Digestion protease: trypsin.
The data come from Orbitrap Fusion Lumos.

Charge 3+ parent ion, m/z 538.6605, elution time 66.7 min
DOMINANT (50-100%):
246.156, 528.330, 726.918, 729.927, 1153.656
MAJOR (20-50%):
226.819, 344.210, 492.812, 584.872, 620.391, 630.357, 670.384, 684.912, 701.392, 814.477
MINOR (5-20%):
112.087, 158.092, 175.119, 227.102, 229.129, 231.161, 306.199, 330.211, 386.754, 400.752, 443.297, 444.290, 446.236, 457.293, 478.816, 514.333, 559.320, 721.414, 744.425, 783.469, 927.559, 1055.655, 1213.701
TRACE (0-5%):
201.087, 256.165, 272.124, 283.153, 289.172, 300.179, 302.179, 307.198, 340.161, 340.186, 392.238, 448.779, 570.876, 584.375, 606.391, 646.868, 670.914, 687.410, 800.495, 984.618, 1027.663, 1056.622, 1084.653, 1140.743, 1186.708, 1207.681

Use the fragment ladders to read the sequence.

The neutral mass is 1612.960 Da for the 3+ precursor at m/z 538.6605.

Series: y; read from: C-terminus; start: water plus a proton (19.018):
y1 175.119: +156.101 = R
y2 246.156: +71.037 = A
y4 446.236: +200.080 = a gap (could be A + E, or C + P, in either order)
y5 559.320: +113.084 = L/I
y6 630.357: +71.037 = A
y7 701.392: +71.035 = A
y8 814.477: +113.085 = L/I
y9 927.559: +113.082 = L/I
y11 1153.656: +226.097 = a gap (could be E + P, in either order)
Delta mass, final y ion to intact peptide (MH+): 460.31 = R with the terminal +304.21

The b-ion series, read from the N-terminus, with a start of 1.007 (one proton):
b? 687.410: +686.403 = a gap of unknown composition
b? 800.495: +113.085 = L/I
b? 984.618: +184.123 = a gap (could be A + L/I, in either order)
b? 1055.655: +71.037 = A

Result: (tmtpro)-R(226.097 Da)LLAAL(200.080 Da)AR, incomplete where a mass is shown. Leu and Ile weigh the same, so both are written L.

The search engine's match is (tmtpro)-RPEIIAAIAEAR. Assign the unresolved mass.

Gap 226.097 -> PE (226.095)
Gap 200.080 -> AE (200.080)
The whole peptide comes to 1612.959 Da, against 1612.960 measured.

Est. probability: 0.99
Peak labels:
m/z 175.119: y1
m/z 246.156: y2
m/z 446.236: y4
m/z 559.320: y5
m/z 630.357: y6
m/z 701.392: y7
m/z 814.477: y8
m/z 927.559: y9
m/z 1153.656: y11
m/z 231.161: b1^2
m/z 687.410: b3
m/z 344.210: b3^2
m/z 800.495: b4
m/z 400.752: b4^2
m/z 457.293: b5^2
m/z 984.618: b6
m/z 492.812: b6^2
m/z 1055.655: b7
m/z 528.330: b7^2
m/z 584.872: b8^2
m/z 620.391: b9^2
m/z 684.912: b10^2
m/z 158.092: y1-NH3
m/z 229.129: y2-NH3
m/z 670.384: b3-NH3
m/z 783.469: b4-NH3
m/z 392.238: b4-NH3^2
m/z 448.779: b5-NH3^2
m/z 1027.663: a7
m/z 201.087: AE internal
m/z 227.102: PE internal
m/z 256.165: IAA internal
m/z 272.124: AEA internal
m/z 340.186: PEI internal
m/z 112.087: imm(R-NH3)